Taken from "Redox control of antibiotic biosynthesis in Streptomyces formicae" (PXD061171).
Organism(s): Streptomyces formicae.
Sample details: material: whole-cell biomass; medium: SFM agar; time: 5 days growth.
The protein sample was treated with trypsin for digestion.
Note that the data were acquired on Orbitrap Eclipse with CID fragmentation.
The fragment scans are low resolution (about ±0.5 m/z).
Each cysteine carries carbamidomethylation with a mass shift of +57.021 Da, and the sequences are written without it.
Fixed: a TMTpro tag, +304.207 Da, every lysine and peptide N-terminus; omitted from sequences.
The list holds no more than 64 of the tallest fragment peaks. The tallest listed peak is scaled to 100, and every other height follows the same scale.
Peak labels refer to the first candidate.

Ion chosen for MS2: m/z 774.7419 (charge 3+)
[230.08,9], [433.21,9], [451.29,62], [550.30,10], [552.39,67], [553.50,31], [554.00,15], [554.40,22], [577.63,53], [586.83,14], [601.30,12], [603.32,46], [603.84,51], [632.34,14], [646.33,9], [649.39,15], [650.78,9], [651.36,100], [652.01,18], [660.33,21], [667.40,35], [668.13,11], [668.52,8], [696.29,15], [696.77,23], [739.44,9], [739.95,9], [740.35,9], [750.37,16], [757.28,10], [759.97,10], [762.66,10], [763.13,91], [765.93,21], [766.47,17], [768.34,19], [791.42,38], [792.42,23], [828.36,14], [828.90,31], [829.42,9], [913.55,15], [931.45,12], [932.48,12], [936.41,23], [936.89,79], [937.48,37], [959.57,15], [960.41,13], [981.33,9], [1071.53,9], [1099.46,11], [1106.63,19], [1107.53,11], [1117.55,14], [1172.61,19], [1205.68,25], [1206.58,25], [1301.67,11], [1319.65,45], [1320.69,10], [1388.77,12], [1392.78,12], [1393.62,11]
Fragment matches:
y1 +K	451.29
y2 +T	552.39
y3 +D	667.40
y5 +YT	931.45
y7 +GE	1117.55
y11^2+	766.47
b1 +Q	433.21
b5	791.42
b7 +PA	959.57
b8 +F	1106.63
b8^2+	554.00
b9 +V	1205.68
b9^2+	603.32
b11^2+ +GE	696.29
b13^2+ +YT	828.90
b15^2+ +DT	936.89
y3-18	649.39
y2 isotope	553.50
b5 isotope	792.42
b8 isotope	1107.53
Peptide: QAGTEPAFVGEYTDTK
Reliability: confident
Chemical formula: C91[13C]14H162N20[15N]4O34
Calculated mass: 2321.2036 Da
Error: +0.1 ppm
Matched intensity: 40%
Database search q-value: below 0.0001
Residues the ladder does not order: A2-E5, P6-A7, G10-E11, Y12-T13